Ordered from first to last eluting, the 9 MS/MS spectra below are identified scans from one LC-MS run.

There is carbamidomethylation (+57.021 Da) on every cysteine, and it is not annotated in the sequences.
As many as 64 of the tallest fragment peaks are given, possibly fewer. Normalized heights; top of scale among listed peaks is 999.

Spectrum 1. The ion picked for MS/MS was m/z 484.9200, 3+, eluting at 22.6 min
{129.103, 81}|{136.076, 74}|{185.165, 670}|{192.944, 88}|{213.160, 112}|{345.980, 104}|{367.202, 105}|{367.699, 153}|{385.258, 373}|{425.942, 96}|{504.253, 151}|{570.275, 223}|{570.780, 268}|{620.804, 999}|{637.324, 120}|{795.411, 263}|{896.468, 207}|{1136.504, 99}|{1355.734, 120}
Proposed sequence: LVTDQTSAHDPLR 90%
Modifications: none; Theoretical neutral mass: 1451.7369 Da; Share of listed intensity explained: 76%; Observed mass: 1451.738 Da; Specificity: one end was not made by the enzyme; Order not shown by the fragments: L1-V2, D4-Q5, S7-D10, P11-R13
Fragment assignments:
mz,ion
185.17,a2+
213.16,b2+
385.26,y3+
504.25,y9-NH3++
570.28,y10++
570.78,y10++ 13C
620.80,y11++
795.41,y7+
896.47,y8+

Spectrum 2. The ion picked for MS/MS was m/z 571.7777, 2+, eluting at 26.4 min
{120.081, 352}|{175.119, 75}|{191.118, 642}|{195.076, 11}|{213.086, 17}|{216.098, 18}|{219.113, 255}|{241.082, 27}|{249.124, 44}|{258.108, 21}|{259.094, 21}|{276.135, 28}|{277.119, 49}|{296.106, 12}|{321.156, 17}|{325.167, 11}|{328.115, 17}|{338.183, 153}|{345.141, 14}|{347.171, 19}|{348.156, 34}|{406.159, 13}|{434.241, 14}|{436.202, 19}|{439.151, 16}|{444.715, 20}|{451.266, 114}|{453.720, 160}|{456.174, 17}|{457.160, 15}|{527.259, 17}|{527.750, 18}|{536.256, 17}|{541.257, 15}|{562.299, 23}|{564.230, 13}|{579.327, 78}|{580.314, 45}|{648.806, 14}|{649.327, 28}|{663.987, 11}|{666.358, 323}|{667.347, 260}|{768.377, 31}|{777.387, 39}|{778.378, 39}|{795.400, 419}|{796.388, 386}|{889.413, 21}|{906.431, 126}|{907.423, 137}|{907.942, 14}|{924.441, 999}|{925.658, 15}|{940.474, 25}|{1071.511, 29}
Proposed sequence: AFQ(+0.98)ESQIYR 98%
Modifications: deamidation on Q3; Theoretical neutral mass: 1141.5404 Da; Share of listed intensity explained: 80%; Observed mass: 1141.541 Da; Order not shown by the fragments: none
Fragment assignments:
mz,ion
120.08,imm F
175.12,y1+
191.12,a2+
216.10,internal SQ
219.11,b2+
241.08,internal Q(+0.98)E-H2O
249.12,internal FQ(+0.98)-CO
259.09,internal Q(+0.98)E
277.12,internal FQ(+0.98)
321.16,y2-NH3+
325.17,y5-NH3++
338.18,y2+
345.14,internal ESQ
348.16,b3+
406.16,internal FQ(+0.98)E
434.24,y3-NH3+
451.27,y3+
453.72,y7-H2O++
527.26,y8-H2O++
527.75,y8-NH3++
536.26,y8++
562.30,y4-NH3+
564.23,b5+
579.33,y4+
649.33,y5-NH3+
666.36,y5+
777.39,y6-H2O+
778.38,y6-NH3+
795.40,y6+
906.43,y7-H2O+
907.42,y7-NH3+
924.44,y7+
1071.51,y8+

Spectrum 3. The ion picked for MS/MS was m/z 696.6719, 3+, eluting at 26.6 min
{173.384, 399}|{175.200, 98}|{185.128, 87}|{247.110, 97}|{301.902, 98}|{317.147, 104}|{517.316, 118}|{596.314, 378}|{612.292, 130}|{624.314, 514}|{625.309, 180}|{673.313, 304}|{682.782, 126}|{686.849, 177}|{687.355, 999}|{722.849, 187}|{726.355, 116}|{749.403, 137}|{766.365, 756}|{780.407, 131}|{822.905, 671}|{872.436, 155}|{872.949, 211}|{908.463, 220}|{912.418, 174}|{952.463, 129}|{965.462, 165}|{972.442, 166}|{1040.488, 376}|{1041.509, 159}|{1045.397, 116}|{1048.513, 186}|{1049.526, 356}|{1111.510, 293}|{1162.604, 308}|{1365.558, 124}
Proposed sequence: ASGEVLSVAYAGAGQ(+0.98)HQDAGAK 85%
Modifications: deamidation on Q15; Theoretical neutral mass: 2086.9920 Da; Share of listed intensity explained: 38%; Observed mass: 2086.994 Da; Order not shown by the fragments: A1-S2, G3-E4, A9-Y10, G12-A13, G14-Q15, H16-K22
Fragment assignments:
mz,ion
673.31,y14++
722.85,y15++
726.36,y7+
766.37,y16++
822.91,y17++
872.44,y18++
912.42,y9+
965.46,y20++
1040.49,y11+
1048.51,b11+
1111.51,y12+

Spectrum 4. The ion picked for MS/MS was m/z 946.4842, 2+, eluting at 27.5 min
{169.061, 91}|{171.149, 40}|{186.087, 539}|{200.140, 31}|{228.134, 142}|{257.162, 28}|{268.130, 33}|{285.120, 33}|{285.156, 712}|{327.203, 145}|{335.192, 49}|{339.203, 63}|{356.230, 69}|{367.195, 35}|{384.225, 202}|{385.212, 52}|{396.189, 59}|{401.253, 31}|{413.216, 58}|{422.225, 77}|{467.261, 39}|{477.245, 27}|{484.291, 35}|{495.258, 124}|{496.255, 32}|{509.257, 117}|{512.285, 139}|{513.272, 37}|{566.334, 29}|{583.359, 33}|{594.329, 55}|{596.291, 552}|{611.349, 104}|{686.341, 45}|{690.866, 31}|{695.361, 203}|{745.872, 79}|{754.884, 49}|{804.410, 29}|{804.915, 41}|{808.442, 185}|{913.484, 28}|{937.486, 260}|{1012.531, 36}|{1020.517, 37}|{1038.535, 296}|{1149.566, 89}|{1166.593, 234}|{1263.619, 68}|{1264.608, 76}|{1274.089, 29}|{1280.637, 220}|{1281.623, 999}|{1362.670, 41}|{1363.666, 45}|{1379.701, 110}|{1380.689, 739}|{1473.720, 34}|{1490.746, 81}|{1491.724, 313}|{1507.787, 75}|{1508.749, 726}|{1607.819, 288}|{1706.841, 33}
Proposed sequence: GQVVQVN(+0.98)QTELVSSSSTK 95%
Modifications: deamidation on N7; Theoretical neutral mass: 1890.9535 Da; Share of listed intensity explained: 87%; Observed mass: 1890.954 Da; Order not shown by the fragments: G1-Q2, S16-K18
Fragment assignments:
mz,ion
169.06,b2-NH3+
186.09,b2+
200.14,internal QV-CO
228.13,internal QV
257.16,a3+
268.13,b3-NH3+
285.16,b3+
327.20,internal QVV
335.19,y3+
356.23,a4+
367.20,b4-NH3+
384.23,b4+
422.23,y4+
484.29,a5+
495.26,b5-NH3+
509.26,y5+
512.29,b5+
583.36,a6+
594.33,b6-NH3+
596.29,y6+
611.35,b6+
695.36,y7+
745.87,y14-H2O++
754.88,y14++
804.41,y15++
804.92,y15++ 13C
808.44,y8+
937.49,y9+
1020.52,y10-H2O+
1038.54,y10+
1149.57,y11-NH3+
1166.59,y11+
1263.62,y12-H2O+
1281.62,y12+
1362.67,y13-H2O+
1363.67,y13-NH3+
1380.69,y13+
1490.75,y14-H2O+
1491.72,y14-NH3+
1508.75,y14+
1607.82,y15+

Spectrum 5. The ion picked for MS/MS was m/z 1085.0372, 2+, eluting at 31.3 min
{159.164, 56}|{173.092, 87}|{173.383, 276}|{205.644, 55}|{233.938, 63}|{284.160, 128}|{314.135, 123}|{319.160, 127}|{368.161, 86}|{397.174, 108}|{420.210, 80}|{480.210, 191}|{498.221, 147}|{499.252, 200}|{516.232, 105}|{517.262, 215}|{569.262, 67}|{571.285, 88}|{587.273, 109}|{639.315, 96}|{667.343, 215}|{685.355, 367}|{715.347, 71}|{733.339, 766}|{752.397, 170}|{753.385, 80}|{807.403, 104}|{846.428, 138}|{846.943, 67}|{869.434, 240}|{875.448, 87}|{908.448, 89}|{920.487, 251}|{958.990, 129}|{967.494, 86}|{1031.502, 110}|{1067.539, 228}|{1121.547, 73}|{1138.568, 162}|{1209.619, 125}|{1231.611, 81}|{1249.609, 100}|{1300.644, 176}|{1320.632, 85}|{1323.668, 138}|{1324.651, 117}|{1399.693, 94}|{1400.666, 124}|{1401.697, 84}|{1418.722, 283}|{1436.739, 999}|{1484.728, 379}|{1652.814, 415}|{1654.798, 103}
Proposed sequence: TSLSQPAPSPTAANLPDTTTAGA 90%
Modifications: none; Theoretical neutral mass: 2168.0597 Da; Share of listed intensity explained: 64%; Observed mass: 2168.060 Da; Specificity: one end was not made by the enzyme; Order not shown by the fragments: T1-Q5, P6-A7, P8-S9, P10-T11, P16-T18, T20-A23
Fragment assignments:
mz,ion
173.09,internal TA
284.16,b3-H2O+
314.14,internal PDT
319.16,y4+
420.21,y5+
499.25,b5-H2O+
516.23,internal PDTTT
517.26,b5+
667.34,b7-H2O+
685.36,b7+
733.34,y8+
846.43,y9+
869.43,b9+
1031.50,y11+
1067.54,b11+
1121.55,b12-NH3+
1138.57,b12+
1209.62,b13+
1300.64,y14+
1323.67,b14+
1418.72,b15-H2O+
1436.74,b15+
1484.73,y16+
1652.81,y18+

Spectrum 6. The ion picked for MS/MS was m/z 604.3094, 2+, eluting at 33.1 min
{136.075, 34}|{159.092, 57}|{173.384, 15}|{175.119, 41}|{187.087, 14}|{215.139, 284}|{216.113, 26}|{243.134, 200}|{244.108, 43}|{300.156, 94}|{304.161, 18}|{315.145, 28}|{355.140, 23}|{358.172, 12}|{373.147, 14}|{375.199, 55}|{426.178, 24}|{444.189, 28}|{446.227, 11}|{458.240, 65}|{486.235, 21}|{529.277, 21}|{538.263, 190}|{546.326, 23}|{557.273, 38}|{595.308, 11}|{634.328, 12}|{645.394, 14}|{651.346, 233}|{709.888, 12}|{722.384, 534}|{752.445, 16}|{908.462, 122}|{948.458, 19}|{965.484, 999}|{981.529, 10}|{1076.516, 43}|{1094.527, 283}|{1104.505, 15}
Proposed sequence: IEGWALYAER 99%
Modifications: none; Theoretical neutral mass: 1206.6033 Da; Share of listed intensity explained: 95%; Observed mass: 1206.604 Da; Specificity: one end was not made by the enzyme; Order not shown by the fragments: none
Fragment assignments:
mz,ion
136.08,imm Y
159.09,imm W
175.12,y1+
215.14,a2+
216.11,internal GW-CO
243.13,b2+
244.11,internal GW
300.16,b3+
304.16,y2+
315.15,internal GWA
358.17,y3-NH3+
375.20,y3+
444.19,internal EGWA
446.23,y7-NH3++
458.24,a4+
486.24,b4+
529.28,a5+
538.26,y4+
557.27,b5+
595.31,precursor-H2O++
651.35,y5+
722.38,y6+
908.46,y7+
948.46,y8-NH3+
965.48,y8+
1076.52,y9-H2O+
1094.53,y9+

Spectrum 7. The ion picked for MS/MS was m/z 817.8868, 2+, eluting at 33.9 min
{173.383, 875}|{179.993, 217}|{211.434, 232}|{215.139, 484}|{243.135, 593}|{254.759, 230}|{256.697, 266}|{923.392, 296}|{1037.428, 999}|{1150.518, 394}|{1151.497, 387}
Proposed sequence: EILELNDQNFDER 90%
Modifications: none; Theoretical neutral mass: 1633.7584 Da; Share of listed intensity explained: 56%; Observed mass: 1633.759 Da; Specificity: one end was not made by the enzyme; Order not shown by the fragments: E1-I2, L3-E4, D7-R13
Fragment assignments:
mz,ion
215.14,a2+
243.14,b2+
923.39,y7+
1037.43,y8+
1150.52,y9+

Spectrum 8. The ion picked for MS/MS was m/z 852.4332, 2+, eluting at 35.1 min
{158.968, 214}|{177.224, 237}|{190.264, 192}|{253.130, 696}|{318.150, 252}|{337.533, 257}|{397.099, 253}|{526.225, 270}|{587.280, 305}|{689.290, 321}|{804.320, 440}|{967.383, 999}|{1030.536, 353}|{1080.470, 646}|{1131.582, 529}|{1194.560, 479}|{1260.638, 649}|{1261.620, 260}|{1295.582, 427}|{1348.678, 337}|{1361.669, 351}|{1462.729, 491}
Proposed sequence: AAVTTETAQDLLWER 90%
Modifications: none; Theoretical neutral mass: 1702.8526 Da; Share of listed intensity explained: 26%; Observed mass: 1702.852 Da; Specificity: one end was not made by the enzyme; Order not shown by the fragments: A1-V3, A8-R15
Fragment assignments:
mz,ion
1030.54,y8+
1131.58,y9+
1260.64,y10+
1361.67,y11+
1462.73,y12+

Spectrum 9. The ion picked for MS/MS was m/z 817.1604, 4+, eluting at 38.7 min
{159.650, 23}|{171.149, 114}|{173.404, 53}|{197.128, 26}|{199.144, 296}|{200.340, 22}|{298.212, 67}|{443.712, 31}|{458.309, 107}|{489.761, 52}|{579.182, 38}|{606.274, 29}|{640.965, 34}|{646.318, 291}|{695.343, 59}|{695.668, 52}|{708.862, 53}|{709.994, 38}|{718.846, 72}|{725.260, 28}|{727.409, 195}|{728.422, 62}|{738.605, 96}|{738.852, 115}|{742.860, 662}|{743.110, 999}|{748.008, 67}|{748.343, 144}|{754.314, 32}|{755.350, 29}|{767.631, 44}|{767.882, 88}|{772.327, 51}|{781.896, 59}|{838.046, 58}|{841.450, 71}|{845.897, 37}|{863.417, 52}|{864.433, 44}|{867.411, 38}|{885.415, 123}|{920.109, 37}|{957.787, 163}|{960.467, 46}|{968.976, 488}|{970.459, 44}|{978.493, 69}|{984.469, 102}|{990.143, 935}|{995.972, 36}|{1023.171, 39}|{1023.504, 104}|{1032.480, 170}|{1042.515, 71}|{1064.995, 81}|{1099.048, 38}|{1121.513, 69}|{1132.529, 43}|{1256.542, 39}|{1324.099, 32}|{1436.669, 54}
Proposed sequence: VVVPPQTTCSLFPNYFHNSVHNPGDIGIR 90%
Modifications: only the fixed ones; Theoretical neutral mass: 3264.6139 Da; Share of listed intensity explained: 70%; Observed mass: 3264.612 Da; Specificity: one end was not made by the enzyme; Order not shown by the fragments: P5-S10, P13-N14, F16-V20, P23-D25, I26-R29
Fragment assignments:
mz,ion
171.15,a2+
197.13,internal VP
199.14,b2+
298.21,b3+
458.31,y4+
489.76,y9++
646.32,y17+++
695.34,y18+++
727.41,y7+
742.86,y26++++
743.11,y26++++ 13C
767.63,y27++++
767.88,y27++++ 13C
781.90,y14++
841.45,y8+
863.42,y15++
957.79,y25+++
960.47,y17-NH3++
968.98,y17++
990.14,y26+++
1023.17,y27+++
1023.50,y27+++ 13C
1042.52,y18++
1099.05,y19++

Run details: Species: Ferrimicrobium acidiphilum DSM 19497. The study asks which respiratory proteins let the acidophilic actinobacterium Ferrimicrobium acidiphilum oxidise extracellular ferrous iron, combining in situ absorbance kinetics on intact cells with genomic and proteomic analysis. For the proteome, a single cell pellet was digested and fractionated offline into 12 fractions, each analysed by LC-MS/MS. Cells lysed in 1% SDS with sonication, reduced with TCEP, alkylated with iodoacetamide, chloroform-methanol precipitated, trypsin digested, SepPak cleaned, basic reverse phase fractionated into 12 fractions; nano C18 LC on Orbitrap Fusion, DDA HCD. The sample: strain: DSM 19497; material: cells. Enzymatic digestion was performed using trypsin. Fragment spectra were generated by HCD and measured on Orbitrap Fusion.